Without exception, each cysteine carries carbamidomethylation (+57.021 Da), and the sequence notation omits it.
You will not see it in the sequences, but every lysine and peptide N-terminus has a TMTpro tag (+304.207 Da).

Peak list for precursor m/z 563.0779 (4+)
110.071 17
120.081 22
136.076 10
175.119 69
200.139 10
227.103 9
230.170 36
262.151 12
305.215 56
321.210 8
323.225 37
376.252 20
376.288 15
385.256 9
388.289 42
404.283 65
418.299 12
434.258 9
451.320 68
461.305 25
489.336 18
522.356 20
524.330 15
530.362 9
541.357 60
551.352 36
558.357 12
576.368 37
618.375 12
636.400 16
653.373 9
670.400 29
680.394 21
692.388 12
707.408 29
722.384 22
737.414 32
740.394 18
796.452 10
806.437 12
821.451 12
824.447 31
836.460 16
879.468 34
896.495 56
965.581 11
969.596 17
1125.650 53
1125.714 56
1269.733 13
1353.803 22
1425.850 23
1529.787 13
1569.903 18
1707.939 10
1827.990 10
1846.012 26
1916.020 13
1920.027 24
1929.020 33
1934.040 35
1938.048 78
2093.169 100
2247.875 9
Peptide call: VFEGSPKPEEPLRR
Confidence: 99%
Elemental formula: C89[13C]14H167N23[15N]4O28; Calculated mass: 2248.2825 Da; Error: -0.0 ppm; Share of listed intensity explained: 41%; Cleavages seen: 9 of 13; Protein: Neutral cholesterol ester hydrolase 1 (Nceh1, Q8BLF1); Location: 94-107; Taxon: Mus musculus
Identified fragments:
mz,ion
120.08,Imm-F
175.12,y1
305.22,cleaved tag
376.29,a1
404.28,b1
524.33,y4-NH3
541.36,y4
551.35,b2
653.37,y5-NH3
670.40,y5
680.39,b3
722.38,internal PEEPLR
737.41,b4
796.45,a5
806.44,b5-H2O
824.45,b5
879.47,y7-NH3
896.50,y7
1353.80,b7
1425.85,y9
1569.90,y11
1827.99,y13-H2O
1846.01,y13

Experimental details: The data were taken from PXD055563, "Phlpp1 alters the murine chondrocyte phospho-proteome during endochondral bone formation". The sample was prepared from Mus musculus. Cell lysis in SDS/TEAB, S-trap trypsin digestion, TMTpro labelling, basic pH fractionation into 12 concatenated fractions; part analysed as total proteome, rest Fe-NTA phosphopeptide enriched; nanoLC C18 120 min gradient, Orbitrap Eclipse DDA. Recorded for this sample: material: chondrocytes; extract: total protein (unenriched); fraction: 08. Digestion: trypsin.